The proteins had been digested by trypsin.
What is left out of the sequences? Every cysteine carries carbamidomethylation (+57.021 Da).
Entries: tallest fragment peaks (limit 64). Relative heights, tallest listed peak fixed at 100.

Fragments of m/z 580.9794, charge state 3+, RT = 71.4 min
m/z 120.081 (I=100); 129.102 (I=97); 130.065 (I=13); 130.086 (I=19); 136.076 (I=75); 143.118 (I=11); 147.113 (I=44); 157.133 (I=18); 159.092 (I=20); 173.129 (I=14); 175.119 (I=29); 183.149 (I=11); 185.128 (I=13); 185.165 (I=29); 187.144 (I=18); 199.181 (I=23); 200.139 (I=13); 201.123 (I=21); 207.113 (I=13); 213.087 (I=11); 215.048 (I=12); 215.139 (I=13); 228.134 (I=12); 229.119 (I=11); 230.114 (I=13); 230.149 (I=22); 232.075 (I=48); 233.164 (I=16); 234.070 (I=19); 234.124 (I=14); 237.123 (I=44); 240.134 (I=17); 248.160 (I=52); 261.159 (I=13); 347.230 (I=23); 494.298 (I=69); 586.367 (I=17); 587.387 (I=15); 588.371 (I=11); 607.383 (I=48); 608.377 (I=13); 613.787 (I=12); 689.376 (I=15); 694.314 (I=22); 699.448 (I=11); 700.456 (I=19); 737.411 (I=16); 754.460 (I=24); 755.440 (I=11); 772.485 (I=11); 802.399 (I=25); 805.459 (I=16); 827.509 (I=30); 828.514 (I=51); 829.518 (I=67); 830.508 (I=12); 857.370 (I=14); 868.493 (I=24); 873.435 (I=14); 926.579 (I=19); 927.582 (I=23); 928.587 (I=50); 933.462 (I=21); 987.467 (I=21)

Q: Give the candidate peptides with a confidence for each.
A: TKVEETGGANFIFVTK (high, 99%)

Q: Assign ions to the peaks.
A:
- Imm-F, 120.081
- y1-18, 129.102
- y1-17, 130.086
- y1, 147.113
- b2, 230.149
- y2, 248.160
- y3, 347.230
- y4, 494.298
- y5, 607.383
- y6, 754.460
- b8, 802.399
- y7, 868.493
- b9, 873.435
- b10, 987.467

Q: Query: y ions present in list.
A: y1, y2, y3, y4, y5, y6 and y7.

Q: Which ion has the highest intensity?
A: m/z 120.081 represents Imm-F, namely the immonium ion of phenylalanine.